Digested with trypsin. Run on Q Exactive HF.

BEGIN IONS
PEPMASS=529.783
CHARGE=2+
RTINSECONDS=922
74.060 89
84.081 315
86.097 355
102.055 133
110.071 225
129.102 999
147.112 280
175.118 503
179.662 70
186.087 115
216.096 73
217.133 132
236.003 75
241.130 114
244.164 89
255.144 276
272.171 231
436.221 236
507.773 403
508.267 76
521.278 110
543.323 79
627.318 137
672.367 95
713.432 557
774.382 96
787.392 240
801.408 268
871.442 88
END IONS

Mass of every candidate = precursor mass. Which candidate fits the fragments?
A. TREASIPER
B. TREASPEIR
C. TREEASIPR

(C)
Ion types: b and y; matched: 3 for A, 3 for B and 6 for C.

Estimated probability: 99%
Fragment annotation: 175.12 y1+ | 86.10 imm. L/I | 255.14 y2-NH3+ | 801.41 y7+ | 787.39 b7+ | 272.17 y2+ | 102.06 imm. E | 241.13 b2-NH3+ | 672.37 y6+ | 74.06 a1+ | 543.32 y5+